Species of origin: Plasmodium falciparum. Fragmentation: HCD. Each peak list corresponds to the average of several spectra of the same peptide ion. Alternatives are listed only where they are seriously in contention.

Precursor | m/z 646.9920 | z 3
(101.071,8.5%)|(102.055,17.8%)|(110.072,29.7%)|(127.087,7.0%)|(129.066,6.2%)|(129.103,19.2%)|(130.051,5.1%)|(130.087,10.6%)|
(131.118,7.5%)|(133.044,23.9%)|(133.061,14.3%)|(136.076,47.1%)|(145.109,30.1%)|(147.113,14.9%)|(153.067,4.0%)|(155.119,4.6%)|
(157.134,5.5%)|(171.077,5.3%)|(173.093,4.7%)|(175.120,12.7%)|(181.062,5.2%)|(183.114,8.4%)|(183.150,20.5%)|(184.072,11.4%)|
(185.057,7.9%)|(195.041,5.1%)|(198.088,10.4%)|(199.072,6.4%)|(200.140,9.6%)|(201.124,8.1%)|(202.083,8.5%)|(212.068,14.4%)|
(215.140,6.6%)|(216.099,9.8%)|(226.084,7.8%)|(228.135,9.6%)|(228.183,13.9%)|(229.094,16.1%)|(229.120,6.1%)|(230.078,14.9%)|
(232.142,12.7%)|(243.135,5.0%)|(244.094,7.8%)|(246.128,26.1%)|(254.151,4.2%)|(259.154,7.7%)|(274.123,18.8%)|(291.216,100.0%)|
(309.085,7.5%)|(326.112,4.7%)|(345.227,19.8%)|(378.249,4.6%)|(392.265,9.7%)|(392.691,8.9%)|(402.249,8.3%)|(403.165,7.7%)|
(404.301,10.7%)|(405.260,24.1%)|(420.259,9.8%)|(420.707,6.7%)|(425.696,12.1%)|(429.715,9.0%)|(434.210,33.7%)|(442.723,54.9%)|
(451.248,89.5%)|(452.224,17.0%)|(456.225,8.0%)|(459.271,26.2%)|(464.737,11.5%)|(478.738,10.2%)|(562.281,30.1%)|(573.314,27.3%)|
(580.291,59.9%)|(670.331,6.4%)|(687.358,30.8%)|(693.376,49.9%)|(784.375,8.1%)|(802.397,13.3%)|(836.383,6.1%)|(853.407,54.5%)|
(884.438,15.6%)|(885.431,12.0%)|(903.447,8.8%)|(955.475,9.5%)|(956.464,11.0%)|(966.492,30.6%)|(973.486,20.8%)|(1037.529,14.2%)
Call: (+144.10)-SINNNNTALC(+57.02)LEC(+57.02)K(+144.10)
ID confidence: secure
Alternatives: none
Calculated monoisotopic mass: 1937.9543 Da | Matched intensity: 57% | Cleavages seen: 12 of 13
Annotated peaks:
Imm-E	102.055
Imm-C(cam)	133.044
cleaved tag	145.109
int TA	173.093
int NT-18	198.088
int IN-28	200.140
int LE-28	215.140
int NT	216.099
int IN	228.135
int NN	229.094
b1	232.142
int LE	243.135
int LC(+57.02)-28	246.128
int LC(+57.02)	274.123
y1	291.216
b2	345.227
int C(+57.02)LE	403.165
y2	451.248
int INNN	456.225
b3	459.271
y3-18	562.281
b4	573.314
y3	580.291
b5-17	670.331
b5	687.358
y4	693.376
b6-17	784.375
y5-17	836.383
y5	853.407
b7-18	884.438
b7-17	885.431
b8-18	955.475
b8-17	956.464
y6	966.492
b8	973.486
y7	1037.529